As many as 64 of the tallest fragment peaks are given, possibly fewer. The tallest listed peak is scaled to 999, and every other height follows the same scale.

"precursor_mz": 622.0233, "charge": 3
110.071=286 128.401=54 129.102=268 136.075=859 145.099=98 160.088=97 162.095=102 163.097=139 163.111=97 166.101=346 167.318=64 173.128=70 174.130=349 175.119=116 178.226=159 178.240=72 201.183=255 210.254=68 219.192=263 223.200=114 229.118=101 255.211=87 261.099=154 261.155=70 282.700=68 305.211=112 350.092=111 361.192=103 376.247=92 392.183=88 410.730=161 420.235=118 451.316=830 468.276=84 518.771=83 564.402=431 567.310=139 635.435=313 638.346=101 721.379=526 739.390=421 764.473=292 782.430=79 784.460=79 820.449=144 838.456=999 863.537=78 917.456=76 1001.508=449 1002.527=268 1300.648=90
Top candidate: (itraq8)-DFATVYVEAIK(itraq8)
P(correct): 0.99
Formula: C73[13C]14H138N18[15N]2O24
Theoretical neutral mass: 1863.0603 Da
Precursor mass error: -6.6 ppm
Taxon: Bos taurus
Neutral mass: 1863.048 Da
Residues the ladder does not order: none
Interpreted peaks: 136.075 Y immonium, 229.118 int(VE), 282.700 y2++, 305.211 intact tag, 420.235 b1, 451.316 y1, 564.402 y2, 567.310 b2, 635.435 y3, 638.346 b3, 721.379 b4-H2O, 739.390 b4, 764.473 y4, 820.449 b5-H2O, 838.456 b5, 863.537 y5, 1001.508 b6, 1300.648 b9

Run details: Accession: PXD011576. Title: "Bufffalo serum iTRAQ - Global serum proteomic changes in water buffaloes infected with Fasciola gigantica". The origin of the sample is Bos taurus. Proteolysis was carried out with trypsin. Fragmentation: HCD; instrument: LTQ Orbitrap.